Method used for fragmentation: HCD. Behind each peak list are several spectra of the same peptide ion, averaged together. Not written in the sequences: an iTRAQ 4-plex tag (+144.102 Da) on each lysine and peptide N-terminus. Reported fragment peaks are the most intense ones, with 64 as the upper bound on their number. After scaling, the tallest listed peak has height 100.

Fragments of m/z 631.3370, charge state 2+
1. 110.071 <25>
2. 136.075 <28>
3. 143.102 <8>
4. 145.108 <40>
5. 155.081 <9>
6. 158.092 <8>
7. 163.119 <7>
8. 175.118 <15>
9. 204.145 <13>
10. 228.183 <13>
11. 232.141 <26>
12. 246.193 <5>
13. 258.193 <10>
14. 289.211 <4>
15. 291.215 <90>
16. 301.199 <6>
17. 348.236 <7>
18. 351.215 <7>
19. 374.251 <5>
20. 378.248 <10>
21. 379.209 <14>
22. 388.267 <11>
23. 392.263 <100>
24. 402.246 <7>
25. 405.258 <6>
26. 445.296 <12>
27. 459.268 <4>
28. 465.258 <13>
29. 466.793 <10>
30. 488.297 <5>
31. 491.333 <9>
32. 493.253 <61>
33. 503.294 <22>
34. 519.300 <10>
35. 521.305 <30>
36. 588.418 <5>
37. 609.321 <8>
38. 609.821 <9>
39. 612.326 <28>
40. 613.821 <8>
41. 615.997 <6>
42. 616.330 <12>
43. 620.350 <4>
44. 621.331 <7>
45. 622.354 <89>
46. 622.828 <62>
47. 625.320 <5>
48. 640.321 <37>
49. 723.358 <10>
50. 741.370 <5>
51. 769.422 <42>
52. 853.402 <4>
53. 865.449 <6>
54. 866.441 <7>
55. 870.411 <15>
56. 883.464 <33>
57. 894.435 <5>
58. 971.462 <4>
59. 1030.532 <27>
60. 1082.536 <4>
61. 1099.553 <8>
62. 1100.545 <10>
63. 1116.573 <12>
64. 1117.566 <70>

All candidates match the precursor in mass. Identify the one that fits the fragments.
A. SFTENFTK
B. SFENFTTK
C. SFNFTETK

Pick C, SFNFTETK. How many b and y ions does each candidate match? 10 for A, 8 for B and 14 for C.

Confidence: 99%
Matched peaks: 145.11 (whole tag); 204.15 (a1); 232.14 (b1); 291.22 (y1); 351.22 (a2); 374.25 (y2-H2O); 379.21 (b2); 392.26 (y2); 465.26 (a3); 493.25 (b3); 503.29 (y3-H2O); 521.31 (y3); 612.33 (a4); 622.35 (y4); 622.83 (parent-NH3++); 640.32 (b4); 723.36 (b5-H2O); 741.37 (b5); 769.42 (y5); 865.45 (y6-H2O); 866.44 (y6-NH3); 870.41 (b6); 883.46 (y6); 971.46 (b7); 1030.53 (y7)